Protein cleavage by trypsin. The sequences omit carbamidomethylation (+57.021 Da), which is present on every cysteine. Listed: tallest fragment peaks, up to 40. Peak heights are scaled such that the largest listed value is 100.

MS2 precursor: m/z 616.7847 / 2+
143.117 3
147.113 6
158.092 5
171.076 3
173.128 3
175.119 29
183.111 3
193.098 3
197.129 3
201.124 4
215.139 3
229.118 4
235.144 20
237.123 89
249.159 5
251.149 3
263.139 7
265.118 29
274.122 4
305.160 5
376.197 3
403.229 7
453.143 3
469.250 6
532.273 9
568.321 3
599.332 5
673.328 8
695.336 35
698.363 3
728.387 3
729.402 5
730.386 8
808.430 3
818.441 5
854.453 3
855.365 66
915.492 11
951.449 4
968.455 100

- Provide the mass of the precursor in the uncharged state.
  1231.555 Da, found by subtracting 1.00728 from the m/z and multiplying the difference by 2.

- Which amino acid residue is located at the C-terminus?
  Arginine, written R.

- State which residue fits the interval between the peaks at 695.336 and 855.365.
  The two peaks differ by 160.029; this matches cysteine (C) with carbamidomethylation, residue mass 160.031.

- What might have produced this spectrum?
  #1 TYLCYEVER (99%)

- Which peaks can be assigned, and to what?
  158.09 y(1)-NH3 | 175.12 y(1) | 201.12 EV-CO internal | 229.12 EV internal | 237.12 a(2) | 265.12 b(2) | 274.12 LC internal | 403.23 y(3) | 453.14 CYE internal | 532.27 y(4) | 695.34 y(5) | 855.37 y(6) | 968.46 y(7)

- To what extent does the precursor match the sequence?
  The mass error is +0.4 ppm, as the calculated m/z is 616.7844.

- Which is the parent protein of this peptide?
  DNA dC->dU-editing enzyme APOBEC-3G (APOBEC3G, Q9HC16), residues 218 to 226 (other genes whose proteins hold it: 2).